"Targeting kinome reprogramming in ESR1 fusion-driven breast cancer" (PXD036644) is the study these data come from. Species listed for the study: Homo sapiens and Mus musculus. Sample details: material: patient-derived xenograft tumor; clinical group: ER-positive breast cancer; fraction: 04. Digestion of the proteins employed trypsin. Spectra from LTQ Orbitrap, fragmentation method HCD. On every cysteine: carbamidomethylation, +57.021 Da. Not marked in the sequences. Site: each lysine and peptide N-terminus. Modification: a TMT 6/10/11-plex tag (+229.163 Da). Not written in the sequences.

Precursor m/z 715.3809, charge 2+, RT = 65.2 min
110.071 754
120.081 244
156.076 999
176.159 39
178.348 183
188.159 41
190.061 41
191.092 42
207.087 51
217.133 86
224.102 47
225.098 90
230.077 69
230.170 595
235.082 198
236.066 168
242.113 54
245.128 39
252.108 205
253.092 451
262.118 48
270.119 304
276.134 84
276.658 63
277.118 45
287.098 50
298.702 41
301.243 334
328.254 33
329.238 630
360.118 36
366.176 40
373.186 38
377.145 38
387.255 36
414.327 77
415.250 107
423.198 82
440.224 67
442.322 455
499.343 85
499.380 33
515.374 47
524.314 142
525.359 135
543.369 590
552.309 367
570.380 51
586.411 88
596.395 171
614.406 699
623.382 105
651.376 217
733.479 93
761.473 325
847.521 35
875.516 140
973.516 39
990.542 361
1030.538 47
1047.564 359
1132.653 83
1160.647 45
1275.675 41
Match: VITAFNDGLNH, probability 99%
PTMs: only the fixed ones
Mass error: -6.4 ppm
Cleavages seen: 10 of 10
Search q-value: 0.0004
Peptide ends: one end was not made by the enzyme
Marked peaks: 110.07 immonium H | 120.08 immonium F | 156.08 y1 | 230.08 internal ND | 230.17 tag ion | 252.11 y2-H2O | 253.09 y2-NH3 | 262.12 internal FN | 270.12 y2 | 287.10 internal NDG | 301.24 a1 | 329.24 b1 | 366.18 y3-NH3 | 377.15 internal FND | 414.33 a2 | 423.20 y4-NH3 | 440.22 y4 | 442.32 b2 | 515.37 a3 | 525.36 b3-H2O | 543.37 b3 | 586.41 a4 | 596.40 b4-H2O | 614.41 b4 | 733.48 a5 | 761.47 b5 | 847.52 a6 | 875.52 b6 | 973.52 b7-NH3 | 990.54 b7 | 1030.54 b8-NH3 | 1047.56 b8 | 1132.65 a9 | 1160.65 b9